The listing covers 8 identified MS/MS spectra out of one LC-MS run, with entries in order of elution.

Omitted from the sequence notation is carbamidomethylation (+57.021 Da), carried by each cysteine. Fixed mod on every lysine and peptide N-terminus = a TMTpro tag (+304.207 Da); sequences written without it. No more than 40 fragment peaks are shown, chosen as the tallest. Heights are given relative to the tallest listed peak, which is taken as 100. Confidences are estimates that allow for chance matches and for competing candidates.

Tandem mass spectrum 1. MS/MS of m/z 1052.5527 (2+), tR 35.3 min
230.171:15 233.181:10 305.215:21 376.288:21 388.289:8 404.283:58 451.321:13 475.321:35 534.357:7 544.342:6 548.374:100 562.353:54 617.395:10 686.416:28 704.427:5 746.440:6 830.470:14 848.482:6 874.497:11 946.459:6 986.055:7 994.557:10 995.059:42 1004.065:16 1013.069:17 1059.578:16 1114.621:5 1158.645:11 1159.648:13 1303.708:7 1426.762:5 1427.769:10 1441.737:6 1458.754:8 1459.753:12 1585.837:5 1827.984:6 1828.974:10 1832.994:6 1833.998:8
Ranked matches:
1. VASPSQGQVGSSS[Phospho]PK, probability 95%
Source protein: Plakophilin-4 (PKP4, Q99569)
Marked peaks:
230.171 15 unknown
233.181 10 unknown
305.215 21 cleaved tag
376.288 21 a1+
388.289 8 unknown
404.283 58 b1+
451.321 13 y1+
475.321 35 b2+
534.357 7 a3+
544.342 6 b3-H2O+
548.374 100 y2+
562.353 54 b3+
617.395 10 y3-H3PO4+
686.416 28 unknown
704.427 5 y4-H3PO4+
746.440 6 b5+
830.470 14 unknown
848.482 6 y6-H3PO4+
874.497 11 b6+
946.459 6 y6+
986.055 7 unknown
994.557 10 unknown
995.059 42 unknown
1004.065 16 unknown
1013.069 17 unknown
1059.578 16 b8+
1114.621 5 unknown
1158.645 11 b9+
1159.648 13 b9+ isotope
1303.708 7 unknown
1426.762 5 unknown
1427.769 10 unknown
1441.737 6 unknown
1458.754 8 b13-H3PO4+
1459.753 12 b13-H3PO4+ isotope
1585.837 5 unknown
1827.984 6 unknown
1828.974 10 unknown
1832.994 6 unknown
1833.998 8 unknown

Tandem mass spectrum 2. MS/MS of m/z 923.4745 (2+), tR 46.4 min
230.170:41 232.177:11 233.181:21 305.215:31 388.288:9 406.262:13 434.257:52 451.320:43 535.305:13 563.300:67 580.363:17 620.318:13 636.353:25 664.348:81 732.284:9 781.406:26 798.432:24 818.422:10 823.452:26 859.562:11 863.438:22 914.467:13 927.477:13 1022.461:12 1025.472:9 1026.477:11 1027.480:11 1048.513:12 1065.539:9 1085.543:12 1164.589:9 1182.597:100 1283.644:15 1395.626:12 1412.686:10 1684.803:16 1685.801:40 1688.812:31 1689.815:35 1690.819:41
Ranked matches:
1. EETPGTEW[Dioxidation]EK, probability 90%
Source protein: Clathrin light chain B (CLTB, P09497)
Marked peaks:
230.170 41 unknown
232.177 11 unknown
233.181 21 unknown
305.215 31 cleaved tag
388.288 9 unknown
406.262 13 a1+
434.257 52 b1+
451.320 43 y1+
535.305 13 a2+
563.300 67 b2+
580.363 17 y2+
620.318 13 unknown
636.353 25 a3+
664.348 81 b3+
732.284 9 int(PGTEW[Dioxidation]E)
781.406 26 y3-NH3+
798.432 24 y3+
818.422 10 b5+
823.452 26 unknown
859.562 11 unknown
863.438 22 unknown
914.467 13 precursor-H2O++
927.477 13 y4+
1022.461 12 unknown
1025.472 9 unknown
1026.477 11 unknown
1027.480 11 unknown
1048.513 12 b7+
1065.539 9 unknown
1085.543 12 y6+
1164.589 9 y7-H2O+
1182.597 100 y7+
1283.644 15 y8+
1395.626 12 b9+
1412.686 10 y9+
1684.803 16 unknown
1685.801 40 unknown
1688.812 31 unknown
1689.815 35 unknown
1690.819 41 unknown

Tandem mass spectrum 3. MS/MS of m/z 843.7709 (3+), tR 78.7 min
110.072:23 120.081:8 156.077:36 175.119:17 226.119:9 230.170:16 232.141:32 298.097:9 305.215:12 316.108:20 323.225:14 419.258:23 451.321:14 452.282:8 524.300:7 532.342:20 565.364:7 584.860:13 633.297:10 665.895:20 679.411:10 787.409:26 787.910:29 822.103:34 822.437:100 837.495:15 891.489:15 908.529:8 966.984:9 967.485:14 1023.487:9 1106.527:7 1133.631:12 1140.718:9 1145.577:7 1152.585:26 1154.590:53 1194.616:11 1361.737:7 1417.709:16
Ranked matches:
1. NLPFDRPTIM[Oxidation]AAFTGNTEGR via the M+1 peak, probability 90%
Source protein: Nucleoprotein (NP, A0A516TQ93)
Marked peaks:
110.072 23 unknown
120.081 8 immonium F
156.077 36 unknown
175.119 17 y1+
226.119 9 unknown
230.170 16 unknown
232.141 32 y2+
298.097 9 unknown
305.215 12 cleaved tag
316.108 20 unknown
323.225 14 unknown
419.258 23 b1+
451.321 14 unknown
452.282 8 unknown
524.300 7 b6++
532.342 20 b2+
565.364 7 unknown
584.860 13 unknown
633.297 10 y6+
665.895 20 unknown
679.411 10 unknown
787.409 26 unknown
787.910 29 unknown
822.103 34 precursor-CH4SO+++
822.437 100 precursor-CH4SO+++ isotope
837.495 15 unknown
891.489 15 b5+
908.529 8 unknown
966.984 9 unknown
967.485 14 unknown
1023.487 9 y10+
1106.527 7 y11-CH4SO+
1133.631 12 unknown
1140.718 9 unknown
1145.577 7 unknown
1152.585 26 unknown
1154.590 53 unknown
1194.616 11 unknown
1361.737 7 unknown
1417.709 16 y14-CH4SO+

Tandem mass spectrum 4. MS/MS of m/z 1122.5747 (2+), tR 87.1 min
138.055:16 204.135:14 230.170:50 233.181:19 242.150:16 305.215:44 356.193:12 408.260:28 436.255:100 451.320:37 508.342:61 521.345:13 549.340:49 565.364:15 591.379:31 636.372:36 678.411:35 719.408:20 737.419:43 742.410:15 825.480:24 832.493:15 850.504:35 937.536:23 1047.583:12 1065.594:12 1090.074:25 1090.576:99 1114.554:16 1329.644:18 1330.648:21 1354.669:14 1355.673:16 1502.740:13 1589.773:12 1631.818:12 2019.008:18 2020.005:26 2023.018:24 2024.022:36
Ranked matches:
1. MLSTLSQCEFSM[Oxidation]GK via the M+1 peak, probability 99%
Source protein: THO complex subunit 7 (THOC7, Q6I9Y2)
Marked peaks:
138.055 16 unknown
204.135 14 unknown
230.170 50 unknown
233.181 19 unknown
242.150 16 unknown
305.215 44 cleaved tag
356.193 12 unknown
408.260 28 a1+
436.255 100 b1+
451.320 37 y1+
508.342 61 y2+
521.345 13 a2+
549.340 49 b2+
565.364 15 unknown
591.379 31 y3-CH4SO+
636.372 36 b3+
678.411 35 y4-CH4SO+
719.408 20 b4-H2O+
737.419 43 b4+
742.410 15 y4+
825.480 24 y5-CH4SO+
832.493 15 b5-H2O+
850.504 35 b5+
937.536 23 b6+
1047.583 12 b7-H2O+
1065.594 12 b7+
1090.074 25 precursor-CH4SO++
1090.576 99 precursor-CH4SO++ isotope
1114.554 16 y7-CH4SO+
1329.644 18 y9-CH4SO+
1330.648 21 y9-CH4SO+ isotope
1354.669 14 b9+
1355.673 16 b9+ isotope
1502.740 13 unknown
1589.773 12 y11-H2O+
1631.818 12 unknown
2019.008 18 unknown
2020.005 26 unknown
2023.018 24 unknown
2024.022 36 unknown

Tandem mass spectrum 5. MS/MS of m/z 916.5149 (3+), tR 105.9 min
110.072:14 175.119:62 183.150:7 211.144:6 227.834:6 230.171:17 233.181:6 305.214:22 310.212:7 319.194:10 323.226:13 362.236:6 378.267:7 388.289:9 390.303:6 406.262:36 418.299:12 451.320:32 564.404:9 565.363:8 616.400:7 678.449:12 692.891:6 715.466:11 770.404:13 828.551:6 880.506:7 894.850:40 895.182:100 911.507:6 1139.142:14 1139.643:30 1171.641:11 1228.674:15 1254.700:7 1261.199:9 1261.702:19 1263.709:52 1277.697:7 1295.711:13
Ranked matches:
1. TPLVLATQM[Oxidation]SRPTICQLLIDR via the M+1 peak, probability 85%
2. something else, probability 15%
Source protein: Uveal autoantigen with coiled-coil domains and ankyrin repeats (UACA, Q9BZF9)
Marked peaks:
110.072 14 unknown
175.119 62 y1+
183.150 7 unknown
211.144 6 unknown
227.834 6 unknown
230.171 17 unknown
233.181 6 unknown
305.214 22 cleaved tag
310.212 7 int(PLV)
319.194 10 unknown
323.226 13 unknown
362.236 6 unknown
378.267 7 a1+
388.289 9 unknown
390.303 6 unknown
406.262 36 b1+
418.299 12 unknown
451.320 32 unknown
564.404 9 unknown
565.363 8 unknown
616.400 7 b3+
678.449 12 unknown
692.891 6 y11++
715.466 11 b4+
770.404 13 unknown
828.551 6 b5+
880.506 7 unknown
894.850 40 precursor-CH4SO+++
895.182 100 precursor-CH4SO+++ isotope
911.507 6 unknown
1139.142 14 unknown
1139.643 30 unknown
1171.641 11 unknown
1228.674 15 y10+
1254.700 7 unknown
1261.199 9 unknown
1261.702 19 unknown
1263.709 52 unknown
1277.697 7 b20-H2O++
1295.711 13 unknown

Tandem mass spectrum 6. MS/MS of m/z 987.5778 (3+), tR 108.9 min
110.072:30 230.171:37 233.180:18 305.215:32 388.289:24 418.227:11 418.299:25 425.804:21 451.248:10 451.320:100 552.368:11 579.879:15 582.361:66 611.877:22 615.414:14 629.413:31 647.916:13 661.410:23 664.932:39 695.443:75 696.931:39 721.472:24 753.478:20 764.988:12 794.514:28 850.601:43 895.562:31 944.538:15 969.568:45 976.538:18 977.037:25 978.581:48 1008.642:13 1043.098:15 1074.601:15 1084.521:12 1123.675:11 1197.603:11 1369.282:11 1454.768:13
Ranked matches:
1. LKPM[Oxidation]QVALSEDDLTVLMK via the M+1 peak, probability 98%
Source protein: Intermembrane lipid transfer protein VPS13C (VPS13C, Q709C8)
Marked peaks:
110.072 30 unknown
230.171 37 unknown
233.180 18 unknown
305.215 32 cleaved tag
388.289 24 unknown
418.227 11 unknown
418.299 25 b1+
425.804 21 b2++
451.248 10 unknown
451.320 100 y1+
552.368 11 unknown
579.879 15 unknown
582.361 66 y2+
611.877 22 b5++
615.414 14 unknown
629.413 31 unknown
647.916 13 unknown
661.410 23 b6++
664.932 39 unknown
695.443 75 y3+
696.931 39 b7++
721.472 24 unknown
753.478 20 b8++
764.988 12 unknown
794.514 28 y4+
850.601 43 b2+
895.562 31 y5+
944.538 15 unknown
969.568 45 unknown
976.538 18 b12++
977.037 25 b12++ isotope
978.581 48 unknown
1008.642 13 y6+
1043.098 15 unknown
1074.601 15 b14-H2O++
1084.521 12 unknown
1123.675 11 y7+
1197.603 11 unknown
1369.282 11 unknown
1454.768 13 y10+

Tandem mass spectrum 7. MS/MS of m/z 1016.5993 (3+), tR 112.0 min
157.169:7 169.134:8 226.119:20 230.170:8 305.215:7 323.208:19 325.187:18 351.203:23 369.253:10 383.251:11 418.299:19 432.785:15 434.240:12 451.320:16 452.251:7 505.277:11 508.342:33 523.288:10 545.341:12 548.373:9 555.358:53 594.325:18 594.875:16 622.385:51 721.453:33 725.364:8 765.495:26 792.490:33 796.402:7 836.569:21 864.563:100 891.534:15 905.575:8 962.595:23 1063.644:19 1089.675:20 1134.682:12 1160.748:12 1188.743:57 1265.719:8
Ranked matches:
1. IHPLVPQVPGPVTAAMATGLAVNGK via the M+1 peak, probability 99%
Source protein: Chromodomain Y-like protein (CDYL, Q9Y232)
Marked peaks:
157.169 7 unknown
169.134 8 unknown
226.119 20 int(PQ)
230.170 8 unknown
305.215 7 cleaved tag
323.208 19 unknown
325.187 18 int(VPQ)
351.203 23 int(VPGP)
369.253 10 unknown
383.251 11 b4++
418.299 19 b1+
432.785 15 b5++
434.240 12 unknown
451.320 16 y1+
452.251 7 int(PGPVT)
505.277 11 unknown
508.342 33 y2+
523.288 10 int(PGPVTA)
545.341 12 b7++
548.373 9 unknown
555.358 53 b2+
594.325 18 unknown
594.875 16 b8++
622.385 51 y3+
721.453 33 y4+
725.364 8 unknown
765.495 26 b4+
792.490 33 y5+
796.402 7 unknown
836.569 21 a5+
864.563 100 b5+
891.534 15 b15++
905.575 8 y6+
962.595 23 y7+
1063.644 19 y8+
1089.675 20 b7+
1134.682 12 y9+
1160.748 12 a8+
1188.743 57 b8+
1265.719 8 y10+

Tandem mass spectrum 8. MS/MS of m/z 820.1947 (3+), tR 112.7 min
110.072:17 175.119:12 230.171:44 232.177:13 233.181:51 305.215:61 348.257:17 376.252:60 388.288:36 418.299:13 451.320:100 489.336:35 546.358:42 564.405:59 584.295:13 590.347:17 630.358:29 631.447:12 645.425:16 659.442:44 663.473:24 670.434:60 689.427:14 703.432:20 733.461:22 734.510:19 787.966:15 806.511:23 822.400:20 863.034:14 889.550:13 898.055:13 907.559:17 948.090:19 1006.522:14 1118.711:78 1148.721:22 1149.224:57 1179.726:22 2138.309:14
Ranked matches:
1. ALGIFTKPSLSAVLK via the M+1 peak, probability 99%
Source protein: Sacsin (SACS, Q9NZJ4)
Marked peaks:
110.072 17 unknown
175.119 12 unknown
230.171 44 unknown
232.177 13 unknown
233.181 51 unknown
305.215 61 cleaved tag
348.257 17 a1+
376.252 60 b1+
388.288 36 unknown
418.299 13 unknown
451.320 100 y1+
489.336 35 b2+
546.358 42 b3+
564.405 59 y2+
584.295 13 unknown
590.347 17 unknown
630.358 29 unknown
631.447 12 a4+
645.425 16 unknown
659.442 44 b4+
663.473 24 y3+
670.434 60 b7++
689.427 14 unknown
703.432 20 unknown
733.461 22 unknown
734.510 19 y4+
787.966 15 unknown
806.511 23 b5+
822.400 20 unknown
863.034 14 unknown
889.550 13 b6-H2O+
898.055 13 b12++
907.559 17 b6+
948.090 19 y12-NH3++
1006.522 14 unknown
1118.711 78 y8+
1148.721 22 unknown
1149.224 57 unknown
1179.726 22 unknown
2138.309 14 unknown

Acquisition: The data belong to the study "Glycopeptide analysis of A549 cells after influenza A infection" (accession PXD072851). Sample conditions: organism: Homo sapiens; influenza A virus; strain: A549; material: cells; fraction: F13. The protease here was trypsin. Dissociation method: HCD.